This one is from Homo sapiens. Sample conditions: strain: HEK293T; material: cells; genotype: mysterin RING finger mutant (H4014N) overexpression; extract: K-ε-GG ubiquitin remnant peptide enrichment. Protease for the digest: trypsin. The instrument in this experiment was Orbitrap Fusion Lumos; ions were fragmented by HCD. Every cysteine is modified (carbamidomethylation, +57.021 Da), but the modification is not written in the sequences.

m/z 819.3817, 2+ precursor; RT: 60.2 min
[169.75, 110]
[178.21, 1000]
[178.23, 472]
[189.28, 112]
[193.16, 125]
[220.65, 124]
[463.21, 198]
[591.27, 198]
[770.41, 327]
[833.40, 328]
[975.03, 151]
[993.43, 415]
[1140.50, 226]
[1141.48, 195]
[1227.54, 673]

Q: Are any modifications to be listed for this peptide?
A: Yes, list cyclisation to pyroglutamate on the N-terminus and a diglycine remnant of ubiquitin on K8.

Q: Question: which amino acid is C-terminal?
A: Residue: arginine (R).

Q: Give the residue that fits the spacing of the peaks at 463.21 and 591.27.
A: A residue mass of 128.06, that of glutamine (Q), matches the observed gap of 128.06.

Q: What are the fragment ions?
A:
463.21 → y(3)
591.27 → y(4)
833.40 → y(5)
993.43 → y(6)
1140.50 → y(7)
1227.54 → y(8)

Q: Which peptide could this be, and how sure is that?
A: {"(-17.03)-QVSISFCK(+114.04)QCQR": "99%"}

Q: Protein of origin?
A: 60S ribosomal export protein NMD3 (NMD3, Q96D46), residues 49 to 60.

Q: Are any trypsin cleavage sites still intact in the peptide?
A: No site was missed.